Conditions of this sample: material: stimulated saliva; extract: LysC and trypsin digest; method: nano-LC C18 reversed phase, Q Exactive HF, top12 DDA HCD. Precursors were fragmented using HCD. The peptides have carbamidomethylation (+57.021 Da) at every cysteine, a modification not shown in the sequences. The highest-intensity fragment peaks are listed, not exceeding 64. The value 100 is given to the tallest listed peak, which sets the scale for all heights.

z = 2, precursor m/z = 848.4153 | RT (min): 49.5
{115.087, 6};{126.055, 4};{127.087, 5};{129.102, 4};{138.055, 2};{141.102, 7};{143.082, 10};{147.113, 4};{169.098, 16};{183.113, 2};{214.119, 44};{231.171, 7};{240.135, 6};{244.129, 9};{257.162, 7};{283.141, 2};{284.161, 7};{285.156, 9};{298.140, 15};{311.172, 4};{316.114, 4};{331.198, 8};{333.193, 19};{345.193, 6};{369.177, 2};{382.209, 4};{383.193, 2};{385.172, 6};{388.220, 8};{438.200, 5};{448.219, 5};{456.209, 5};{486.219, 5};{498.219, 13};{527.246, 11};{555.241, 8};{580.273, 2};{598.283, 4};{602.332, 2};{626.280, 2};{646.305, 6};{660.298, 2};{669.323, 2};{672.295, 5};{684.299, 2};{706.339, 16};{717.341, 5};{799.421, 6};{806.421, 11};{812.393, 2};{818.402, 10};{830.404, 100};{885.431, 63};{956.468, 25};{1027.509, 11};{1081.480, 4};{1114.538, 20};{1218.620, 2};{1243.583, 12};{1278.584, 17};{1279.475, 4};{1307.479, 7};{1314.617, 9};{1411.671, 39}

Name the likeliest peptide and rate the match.
AAAAPAESAAPAAGEEPSK
Chance of being right: 99%

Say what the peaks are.
a2 115.09 | y1-18 129.10 | int(AP-28) 141.10 | b2 143.08 | y1 147.11 | int(AP) 169.10 | b3 214.12 | int(AAP) 240.14 | a4 257.16 | b4 285.16 | int(PAE) 298.14 | int(AAAP) 311.17 | int(GEE) 316.11 | y3 331.20 | int(APAE) 369.18 | b5 382.21 | int(PAES) 385.17 | int(PAESA) 456.21 | int(PAESAA) 527.25 | int(PAAGEE) 555.24 | y6 646.31 | b8 669.32 | y15^2 706.34 | y7 717.34 | y9 885.43 | y10 956.47 | y11 1027.51 | y12 1114.54 | y13 1243.58 | y14 1314.62 | y15 1411.67

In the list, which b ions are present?
b2, b3, b4, b5 and b8.

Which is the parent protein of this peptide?
Brain acid soluble protein 1 (BASP1, P80723), residues 125 to 143.